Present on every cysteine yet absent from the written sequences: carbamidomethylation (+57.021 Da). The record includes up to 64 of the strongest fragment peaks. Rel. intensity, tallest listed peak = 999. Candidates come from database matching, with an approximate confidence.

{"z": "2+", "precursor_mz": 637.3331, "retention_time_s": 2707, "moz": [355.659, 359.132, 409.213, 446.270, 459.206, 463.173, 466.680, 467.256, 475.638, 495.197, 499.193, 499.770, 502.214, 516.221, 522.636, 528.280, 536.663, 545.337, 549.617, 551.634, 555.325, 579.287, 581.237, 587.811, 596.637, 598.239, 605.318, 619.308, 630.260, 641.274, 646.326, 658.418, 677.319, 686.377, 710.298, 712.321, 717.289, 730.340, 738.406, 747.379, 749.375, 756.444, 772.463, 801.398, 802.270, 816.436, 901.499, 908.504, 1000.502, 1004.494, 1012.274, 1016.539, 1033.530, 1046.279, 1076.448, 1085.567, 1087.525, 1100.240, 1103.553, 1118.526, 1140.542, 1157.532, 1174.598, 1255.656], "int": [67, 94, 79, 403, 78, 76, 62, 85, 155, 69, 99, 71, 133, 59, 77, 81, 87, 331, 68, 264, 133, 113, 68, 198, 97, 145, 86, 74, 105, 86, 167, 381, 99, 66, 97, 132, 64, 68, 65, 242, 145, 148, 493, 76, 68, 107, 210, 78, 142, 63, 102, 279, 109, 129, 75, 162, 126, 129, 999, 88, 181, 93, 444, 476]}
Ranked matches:
1. VASDENLVSLAR, 99%
Modifications: none; Chemical formula: C53H92N16O20; Theoretical neutral mass: 1272.6674 Da; Precursor mass error: -12.3 ppm; Bonds covered: 8 of 11; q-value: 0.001; Measured neutral mass: 1272.652 Da
Ion assignments: 446.270 = y4, 545.337 = y5, 658.418 = y6, 772.463 = y7, 901.499 = y8, 1016.539 = y9, 1103.553 = y10, 1174.598 = y11, 587.811 = y11²⁺, 502.214 = b5, 499.770 = y9-H2O²⁺, 1085.567 = y10-H2O, 579.287 = y11-NH3²⁺, 598.239 = b6-H2O, 712.321 = b7-NH3

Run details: The proteins had been digested by trypsin. Source instrument: timsTOF Pro.